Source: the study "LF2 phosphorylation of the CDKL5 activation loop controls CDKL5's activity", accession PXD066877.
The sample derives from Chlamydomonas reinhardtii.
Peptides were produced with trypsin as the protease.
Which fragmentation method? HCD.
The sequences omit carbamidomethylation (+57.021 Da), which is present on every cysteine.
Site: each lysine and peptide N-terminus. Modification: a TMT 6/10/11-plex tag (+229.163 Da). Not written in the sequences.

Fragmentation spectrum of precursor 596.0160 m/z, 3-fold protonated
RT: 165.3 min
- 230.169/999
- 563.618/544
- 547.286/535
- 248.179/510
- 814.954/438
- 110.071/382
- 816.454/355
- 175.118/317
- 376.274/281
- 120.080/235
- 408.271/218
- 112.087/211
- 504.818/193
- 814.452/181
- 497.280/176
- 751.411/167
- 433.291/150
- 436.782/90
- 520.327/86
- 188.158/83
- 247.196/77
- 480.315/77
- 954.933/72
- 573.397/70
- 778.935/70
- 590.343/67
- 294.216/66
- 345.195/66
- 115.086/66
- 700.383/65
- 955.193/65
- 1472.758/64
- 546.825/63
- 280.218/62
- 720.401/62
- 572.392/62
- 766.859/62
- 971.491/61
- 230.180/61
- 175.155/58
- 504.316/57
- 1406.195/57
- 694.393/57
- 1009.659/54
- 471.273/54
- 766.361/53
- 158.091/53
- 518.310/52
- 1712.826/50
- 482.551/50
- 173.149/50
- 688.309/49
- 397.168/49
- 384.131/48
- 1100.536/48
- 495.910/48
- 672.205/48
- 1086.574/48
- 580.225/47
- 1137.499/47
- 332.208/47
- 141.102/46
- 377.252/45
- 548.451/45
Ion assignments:
mz,ion
376.274,y1
433.291,y2
520.327,y3
694.393,y5
751.411,y6
971.491,y8
1100.536,y9
294.216,b1(2+)
408.271,b3(2+)
436.782,b4(2+)
518.310,b5(2+)
546.825,b6(2+)
590.343,b7(2+)
230.169,intact tag
Proposed sequence: KVEGYGSSSGK (99%)
Modifications: only the fixed ones
Calculated mass: 1785.0241 Da
Precursor mass error: +1.2 ppm
Share of listed intensity explained: 28%
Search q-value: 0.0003
Precursor neutral mass: 1785.026 Da
Order not shown by the fragments: none